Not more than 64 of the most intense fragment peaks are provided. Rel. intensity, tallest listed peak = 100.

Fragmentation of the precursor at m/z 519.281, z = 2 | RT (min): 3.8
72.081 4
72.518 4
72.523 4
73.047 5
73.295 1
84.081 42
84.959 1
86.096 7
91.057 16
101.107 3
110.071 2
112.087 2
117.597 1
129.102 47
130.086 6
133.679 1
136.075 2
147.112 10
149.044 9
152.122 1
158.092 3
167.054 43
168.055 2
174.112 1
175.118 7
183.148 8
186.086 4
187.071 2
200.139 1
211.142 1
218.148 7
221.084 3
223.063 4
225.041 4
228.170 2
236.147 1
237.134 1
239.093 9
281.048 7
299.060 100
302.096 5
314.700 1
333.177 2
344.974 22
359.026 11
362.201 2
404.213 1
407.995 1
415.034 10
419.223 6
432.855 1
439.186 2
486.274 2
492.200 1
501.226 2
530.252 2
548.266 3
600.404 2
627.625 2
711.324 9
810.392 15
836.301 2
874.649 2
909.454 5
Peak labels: 147.112 is y1 +K, 362.201 is y4 +GGT, 419.223 is y5 +G, 548.266 is y6 +E, 711.324 is y7 +Y, 810.392 is y8 +V, 909.454 is y9 +V, 228.170 is b2 +KV, 129.102 is y1-H2O, 130.086 is y1-NH3, 530.252 is y6-H2O, 211.142 is b2-NH3, 101.107 is a1, 72.081 is imm V, 84.081 is imm K-NH3, 136.075 is imm Y
Likeliest peptide: KVVYEGGGTK
Confidence: 0.90
Also possible: none
Matched intensity: 33%; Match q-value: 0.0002; Protein match: Peptidase C14 caspase domain-containing protein (NITMOv2_3684, A0A0K2GGK9); Protein's organism: Nitrospira moscoviensis; Observed mass: 1036.547 Da

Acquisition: Sample source (organism): Nitrospira moscoviensis. The sample was digested using trypsin. Source instrument: Q Exactive.